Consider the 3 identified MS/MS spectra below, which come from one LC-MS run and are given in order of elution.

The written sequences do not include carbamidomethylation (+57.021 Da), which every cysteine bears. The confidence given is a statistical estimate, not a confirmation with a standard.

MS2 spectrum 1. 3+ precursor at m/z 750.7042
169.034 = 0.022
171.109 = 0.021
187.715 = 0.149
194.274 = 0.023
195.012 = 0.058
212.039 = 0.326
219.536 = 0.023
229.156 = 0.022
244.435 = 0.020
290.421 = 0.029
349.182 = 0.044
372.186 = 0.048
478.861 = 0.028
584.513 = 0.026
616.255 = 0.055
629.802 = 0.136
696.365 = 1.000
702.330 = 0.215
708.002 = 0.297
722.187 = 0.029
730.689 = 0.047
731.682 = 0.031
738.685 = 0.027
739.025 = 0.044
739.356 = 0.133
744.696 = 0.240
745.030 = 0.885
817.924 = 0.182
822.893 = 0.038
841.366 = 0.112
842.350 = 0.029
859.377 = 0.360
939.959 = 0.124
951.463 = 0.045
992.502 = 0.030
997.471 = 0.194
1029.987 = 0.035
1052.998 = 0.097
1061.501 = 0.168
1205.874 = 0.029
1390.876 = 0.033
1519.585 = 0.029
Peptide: KQDEDKDKRDKEEKESSR
Match confidence: very likely, 90%
Elemental formula: C89H152N30O38
Bond coverage: 8 of 17
Precursor neutral mass: 2249.091 Da
Assignments: 349.182 = y3, 372.186 = b3, 616.255 = b5, 629.802 = b10 2+, 696.365 = y11 2+, 708.002 = y17 3+, 744.696 = parent-H2O 3+, 745.030 = parent-NH3 3+, 817.924 = y13 2+, 822.893 = b13 2+, 841.366 = b7-H2O, 842.350 = b7-NH3, 859.377 = b7, 939.959 = y15 2+, 951.463 = b15 2+, 992.502 = y8, 997.471 = y16 2+, 1029.987 = b17-NH3 2+, 1052.998 = y17-NH3 2+, 1061.501 = y17 2+

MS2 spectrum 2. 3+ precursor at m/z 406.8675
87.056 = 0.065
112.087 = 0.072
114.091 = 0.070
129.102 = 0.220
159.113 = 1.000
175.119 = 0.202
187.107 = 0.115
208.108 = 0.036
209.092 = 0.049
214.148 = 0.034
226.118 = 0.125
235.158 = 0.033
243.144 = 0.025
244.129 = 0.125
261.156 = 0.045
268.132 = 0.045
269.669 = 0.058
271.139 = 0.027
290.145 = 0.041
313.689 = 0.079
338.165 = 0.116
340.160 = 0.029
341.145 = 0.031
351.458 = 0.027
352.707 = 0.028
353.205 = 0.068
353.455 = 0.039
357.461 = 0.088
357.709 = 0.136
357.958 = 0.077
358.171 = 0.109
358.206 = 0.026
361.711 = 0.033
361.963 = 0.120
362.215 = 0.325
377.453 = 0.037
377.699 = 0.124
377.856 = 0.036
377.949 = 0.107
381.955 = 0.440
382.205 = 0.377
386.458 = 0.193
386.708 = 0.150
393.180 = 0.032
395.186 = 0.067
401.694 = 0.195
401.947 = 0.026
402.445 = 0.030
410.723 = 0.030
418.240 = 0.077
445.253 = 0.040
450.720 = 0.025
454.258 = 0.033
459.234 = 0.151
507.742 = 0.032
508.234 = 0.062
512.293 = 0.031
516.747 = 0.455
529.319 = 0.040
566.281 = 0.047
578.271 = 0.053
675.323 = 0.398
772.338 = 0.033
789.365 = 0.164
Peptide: SVDKNPCKDR
Match confidence: near certain, 99%
Elemental formula: C48H83N17O18S
Bond coverage: 9 of 9
Precursor neutral mass: 1217.581 Da
Assignments: 87.056 = imm. N, 112.087 = imm. R-NH3, 159.113 = a2, 175.119 = y1, 187.107 = b2, 243.144 = internal KN, 244.129 = internal DK, 290.145 = y2, 338.165 = y5 2+, 358.171 = internal DKN, 377.856 = y9 3+, 395.186 = y6 2+, 418.240 = y3, 450.720 = y7-NH3 2+, 459.234 = y7 2+, 507.742 = y8-H2O 2+, 508.234 = y8-NH3 2+, 516.747 = y8 2+, 566.281 = y9 2+, 578.271 = y4, 675.323 = y5, 772.338 = y6-NH3, 789.365 = y6

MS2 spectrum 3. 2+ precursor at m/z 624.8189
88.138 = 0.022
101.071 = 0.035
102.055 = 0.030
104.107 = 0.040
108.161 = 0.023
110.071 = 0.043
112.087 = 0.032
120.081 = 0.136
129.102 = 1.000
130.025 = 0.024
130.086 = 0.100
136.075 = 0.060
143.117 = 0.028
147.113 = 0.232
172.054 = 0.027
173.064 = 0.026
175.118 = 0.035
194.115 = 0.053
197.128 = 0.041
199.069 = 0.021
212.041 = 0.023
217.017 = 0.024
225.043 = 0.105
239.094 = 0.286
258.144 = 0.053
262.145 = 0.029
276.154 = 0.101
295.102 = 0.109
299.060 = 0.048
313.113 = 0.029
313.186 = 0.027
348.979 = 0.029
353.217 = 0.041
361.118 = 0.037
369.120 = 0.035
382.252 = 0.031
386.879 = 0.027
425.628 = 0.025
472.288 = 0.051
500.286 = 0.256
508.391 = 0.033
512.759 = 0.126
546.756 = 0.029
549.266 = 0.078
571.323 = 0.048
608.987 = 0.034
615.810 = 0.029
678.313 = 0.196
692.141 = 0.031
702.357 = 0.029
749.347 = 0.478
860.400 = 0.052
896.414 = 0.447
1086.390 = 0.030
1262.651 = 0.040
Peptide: [Gln->pyro-Glu]-QLKFAECLEK
Match confidence: near certain, 99%
Elemental formula: C56H89N13O17S
Bond coverage: 8 of 9
Precursor neutral mass: 1247.623 Da
Assignments: 101.071 = imm. Q, 102.055 = imm. E, 120.081 = imm. F, 129.102 = y1-H2O, 130.086 = y1-NH3, 147.113 = y1, 197.128 = a2, 258.144 = y2-H2O, 276.154 = y2, 353.217 = b3, 361.118 = internal AEC, 472.288 = a4, 500.286 = b4, 512.759 = y8 2+, 549.266 = y4, 571.323 = b5, 615.810 = parent-H2O 2+, 678.313 = y5, 749.347 = y6, 860.400 = b7, 896.414 = y7

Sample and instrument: Sample origin: Homo sapiens. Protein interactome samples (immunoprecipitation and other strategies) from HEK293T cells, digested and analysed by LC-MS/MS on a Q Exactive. Experimental condition: strain: HEK293T; material: cells. Digestion protease: trypsin. Fragmentation was carried out by HCD.